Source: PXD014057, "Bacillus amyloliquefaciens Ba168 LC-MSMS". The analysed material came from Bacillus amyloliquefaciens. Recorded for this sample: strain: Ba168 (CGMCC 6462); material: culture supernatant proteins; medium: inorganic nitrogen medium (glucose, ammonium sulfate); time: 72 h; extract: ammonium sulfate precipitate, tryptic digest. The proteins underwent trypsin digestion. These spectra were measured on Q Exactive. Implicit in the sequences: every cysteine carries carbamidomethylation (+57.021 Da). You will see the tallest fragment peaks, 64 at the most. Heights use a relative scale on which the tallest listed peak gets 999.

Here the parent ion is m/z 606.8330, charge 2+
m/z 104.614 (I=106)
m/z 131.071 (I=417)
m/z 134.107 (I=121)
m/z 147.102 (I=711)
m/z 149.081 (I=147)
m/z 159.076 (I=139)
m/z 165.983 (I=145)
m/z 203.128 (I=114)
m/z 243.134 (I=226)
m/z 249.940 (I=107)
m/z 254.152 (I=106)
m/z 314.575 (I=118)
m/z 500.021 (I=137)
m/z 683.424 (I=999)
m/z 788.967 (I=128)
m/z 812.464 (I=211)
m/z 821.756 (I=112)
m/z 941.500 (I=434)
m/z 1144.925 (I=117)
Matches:
1) SALEEPLAINR, probability 90%
Modifications: none | Chemical formula: C52H89N15O18 | Precursor error: +0.4 ppm | Bond coverage: 4 of 10 | Source protein: M3 family oligoendopeptidase (PV946_17650, A0AAP3YGY0) | Protein positions: 248-258 | Protein's organism: Bacillus amyloliquefaciens | Neutral mass: 1211.651 Da | Stretches of unproven order: S1-A2, P6-R11
What each peak is:
m/z 683.424: y6
m/z 941.500: y8
m/z 243.134: int. LE
m/z 812.464: y7
m/z 159.076: b2
m/z 254.152: b3-18